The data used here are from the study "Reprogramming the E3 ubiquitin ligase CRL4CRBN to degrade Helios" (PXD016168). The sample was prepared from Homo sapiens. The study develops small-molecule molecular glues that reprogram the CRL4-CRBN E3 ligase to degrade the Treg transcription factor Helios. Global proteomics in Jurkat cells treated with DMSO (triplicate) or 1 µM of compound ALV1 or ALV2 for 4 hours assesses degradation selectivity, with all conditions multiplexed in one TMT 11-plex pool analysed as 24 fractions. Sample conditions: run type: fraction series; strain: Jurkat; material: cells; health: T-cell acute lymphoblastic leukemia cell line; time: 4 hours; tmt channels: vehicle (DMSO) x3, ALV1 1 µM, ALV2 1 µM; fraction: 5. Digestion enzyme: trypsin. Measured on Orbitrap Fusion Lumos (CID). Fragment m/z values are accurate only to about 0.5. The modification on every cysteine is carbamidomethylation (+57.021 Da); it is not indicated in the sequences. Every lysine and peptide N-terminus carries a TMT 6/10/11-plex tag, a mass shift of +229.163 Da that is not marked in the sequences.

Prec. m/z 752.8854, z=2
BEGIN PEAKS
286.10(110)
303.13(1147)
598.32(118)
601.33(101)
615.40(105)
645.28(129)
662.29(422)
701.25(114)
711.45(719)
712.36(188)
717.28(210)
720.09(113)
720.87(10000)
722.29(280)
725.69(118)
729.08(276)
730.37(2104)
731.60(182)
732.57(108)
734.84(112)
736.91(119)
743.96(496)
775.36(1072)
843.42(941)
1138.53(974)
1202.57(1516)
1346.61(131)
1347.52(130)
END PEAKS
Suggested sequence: SLGQDIPM(ox)DQR
Confidence in the match: good
Other contenders: -
Mods: oxidation on M8 | Elemental formula: C59[13C]4H106N17[15N]O22S | Mass error: +0.5 ppm | Share of listed intensity explained: 35% | Bonds covered: 3 of 10 | Protein match: E3 ubiquitin-protein ligase HUWE1 (HUWE1, Q7Z6Z7) | Position in protein: 1382-1392 | Organism: Homo sapiens | Precursor neutral mass: 1503.756 Da | Cleavage: one end was not made by the enzyme | Order not fixed by the main ion series: S1-D5, P7-D9, Q10-R11
Peak annotations: b5 (730.37), b9 (1202.57), y2 (303.13), y6 (775.36), b6 (843.42), p-H2O++ (743.96), y5 (662.29), b4-NH3 (598.32)